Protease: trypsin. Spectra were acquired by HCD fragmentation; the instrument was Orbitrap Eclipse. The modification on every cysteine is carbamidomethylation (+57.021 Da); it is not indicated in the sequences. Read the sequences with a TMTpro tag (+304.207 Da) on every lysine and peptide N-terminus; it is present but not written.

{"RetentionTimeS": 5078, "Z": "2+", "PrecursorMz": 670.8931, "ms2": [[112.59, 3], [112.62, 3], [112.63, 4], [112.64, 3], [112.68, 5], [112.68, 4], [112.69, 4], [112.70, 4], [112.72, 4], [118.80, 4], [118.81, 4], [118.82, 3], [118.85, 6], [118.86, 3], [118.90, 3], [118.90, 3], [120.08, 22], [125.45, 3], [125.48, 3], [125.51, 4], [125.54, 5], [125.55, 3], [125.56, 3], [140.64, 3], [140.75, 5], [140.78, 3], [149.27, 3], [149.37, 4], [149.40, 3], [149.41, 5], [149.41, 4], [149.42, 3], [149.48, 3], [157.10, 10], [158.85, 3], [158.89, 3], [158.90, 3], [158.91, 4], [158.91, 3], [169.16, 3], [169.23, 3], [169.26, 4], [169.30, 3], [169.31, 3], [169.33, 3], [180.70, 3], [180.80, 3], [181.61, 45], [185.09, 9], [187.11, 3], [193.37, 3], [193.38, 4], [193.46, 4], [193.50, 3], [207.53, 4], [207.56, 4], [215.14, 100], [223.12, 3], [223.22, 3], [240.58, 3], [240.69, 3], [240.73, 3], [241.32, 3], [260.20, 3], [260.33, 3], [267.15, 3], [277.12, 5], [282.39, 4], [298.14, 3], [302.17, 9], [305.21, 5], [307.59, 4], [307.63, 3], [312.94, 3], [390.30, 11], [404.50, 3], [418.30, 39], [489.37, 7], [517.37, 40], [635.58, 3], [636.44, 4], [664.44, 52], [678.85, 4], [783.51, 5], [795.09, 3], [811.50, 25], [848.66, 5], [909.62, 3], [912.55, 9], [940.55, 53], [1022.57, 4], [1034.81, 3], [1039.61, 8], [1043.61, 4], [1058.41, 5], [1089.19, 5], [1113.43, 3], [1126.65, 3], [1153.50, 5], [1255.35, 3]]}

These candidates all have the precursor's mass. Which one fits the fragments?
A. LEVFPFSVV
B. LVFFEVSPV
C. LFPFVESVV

B (LVFFEVSPV). Number of matched b and y ions: 1 for A, 9 for B and 1 for C.

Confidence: 0.99
Matched peaks:
- 120.08: Imm-F
- 157.10: internal SP-CO
- 185.09: internal SP
- 187.11: internal VS
- 215.14: y2
- 277.12: internal FE
- 302.17: y3
- 305.21: intact tag
- 390.30: a1
- 418.30: b1
- 489.37: a2
- 517.37: b2
- 636.44: a3
- 664.44: b3
- 783.51: a4
- 811.50: b4
- 912.55: a5
- 940.55: b5
- 1039.61: b6
- 1126.65: b7